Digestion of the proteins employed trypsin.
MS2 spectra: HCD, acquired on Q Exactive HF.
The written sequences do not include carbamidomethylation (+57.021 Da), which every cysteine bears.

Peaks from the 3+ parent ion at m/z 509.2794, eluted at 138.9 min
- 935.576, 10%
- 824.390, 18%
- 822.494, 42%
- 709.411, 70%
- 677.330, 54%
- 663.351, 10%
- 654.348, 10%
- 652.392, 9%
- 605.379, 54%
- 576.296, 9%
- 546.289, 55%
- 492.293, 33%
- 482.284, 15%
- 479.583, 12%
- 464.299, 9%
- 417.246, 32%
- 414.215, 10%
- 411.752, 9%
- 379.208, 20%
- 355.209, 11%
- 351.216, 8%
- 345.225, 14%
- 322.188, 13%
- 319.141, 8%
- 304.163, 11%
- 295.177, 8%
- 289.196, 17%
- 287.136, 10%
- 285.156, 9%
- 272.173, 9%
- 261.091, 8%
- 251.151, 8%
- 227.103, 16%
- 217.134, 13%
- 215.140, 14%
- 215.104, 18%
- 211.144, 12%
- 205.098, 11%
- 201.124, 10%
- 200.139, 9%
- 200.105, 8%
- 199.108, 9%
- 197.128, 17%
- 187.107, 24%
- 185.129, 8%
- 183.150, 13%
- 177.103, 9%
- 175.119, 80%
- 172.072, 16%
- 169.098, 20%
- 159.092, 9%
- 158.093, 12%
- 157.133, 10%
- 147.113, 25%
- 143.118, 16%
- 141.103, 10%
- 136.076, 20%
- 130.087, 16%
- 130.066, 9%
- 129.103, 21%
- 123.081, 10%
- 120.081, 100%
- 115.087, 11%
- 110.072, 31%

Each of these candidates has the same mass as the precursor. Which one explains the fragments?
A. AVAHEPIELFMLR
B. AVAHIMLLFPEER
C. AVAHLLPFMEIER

Candidate C.

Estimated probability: 0.99
Ions assigned: {"Imm-F": 120.081, "y1": 175.119, "y4": 546.289, "y5": 677.330, "b6": 605.379, "b5": 492.293, "y3": 417.246, "Imm-H": 110.072, "b4": 379.208, "y6": 824.390, "a2": 143.118, "int. AHL": 322.188, "int. LP-28": 183.150, "int. LP": 211.144, "y1-17": 158.093, "y2": 304.163, "y2-17": 287.136, "a5": 464.299, "a4": 351.216, "int. ME": 261.091, "int. HL": 251.151}